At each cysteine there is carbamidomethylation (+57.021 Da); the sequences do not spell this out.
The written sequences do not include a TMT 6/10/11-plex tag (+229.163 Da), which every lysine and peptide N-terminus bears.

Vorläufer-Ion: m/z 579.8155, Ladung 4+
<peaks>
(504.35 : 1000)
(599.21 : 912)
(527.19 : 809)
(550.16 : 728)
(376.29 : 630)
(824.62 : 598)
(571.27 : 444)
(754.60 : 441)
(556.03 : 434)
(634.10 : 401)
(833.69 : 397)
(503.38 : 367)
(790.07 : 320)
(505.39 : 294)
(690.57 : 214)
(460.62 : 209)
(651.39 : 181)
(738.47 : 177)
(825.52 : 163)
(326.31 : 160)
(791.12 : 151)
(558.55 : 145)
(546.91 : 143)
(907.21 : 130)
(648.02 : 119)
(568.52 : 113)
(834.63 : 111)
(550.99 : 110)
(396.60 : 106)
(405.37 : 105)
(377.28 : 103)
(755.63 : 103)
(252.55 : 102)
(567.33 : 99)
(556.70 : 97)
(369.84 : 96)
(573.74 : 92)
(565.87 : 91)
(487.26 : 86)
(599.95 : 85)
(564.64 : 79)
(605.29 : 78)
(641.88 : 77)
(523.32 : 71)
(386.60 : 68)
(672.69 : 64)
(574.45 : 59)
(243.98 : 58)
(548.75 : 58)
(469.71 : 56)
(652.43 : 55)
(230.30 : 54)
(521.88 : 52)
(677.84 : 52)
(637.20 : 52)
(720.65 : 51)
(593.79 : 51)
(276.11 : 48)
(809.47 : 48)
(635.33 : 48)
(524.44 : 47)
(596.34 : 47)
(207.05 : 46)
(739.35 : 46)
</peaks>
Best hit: RFGSEFSPELQASFQK
Confidence in the match: confident, 99%
Elemental formula: C100[13C]8H164N24[15N]2O30
Intensity explained: 42%
Bonds covered: 7 of 15
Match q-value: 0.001
Organism: Bos taurus
Assigned peaks:
y3 2+: 326.31
y4 2+: 369.84
y1: 376.29
y1 13C: 377.28
y5 2+: 405.37
y2-NH3: 487.26
y2: 504.35
b9 2+: 634.10
y3: 651.39
y3 13C: 652.43
b10 2+: 690.57
y4: 738.47
y4 13C: 739.35
b11 2+: 754.60
b12 2+: 790.07
y5: 809.47
b13-H2O 2+: 824.62
b13 2+: 833.69
b14 2+: 907.21

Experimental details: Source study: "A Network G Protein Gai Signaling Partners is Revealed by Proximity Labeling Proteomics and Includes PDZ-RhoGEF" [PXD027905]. Sample source (organism): Homo sapiens. Digestion: trypsin. Fragmentation by CID; spectra measured on Orbitrap Fusion. Fragment m/z values are accurate only to about 0.5.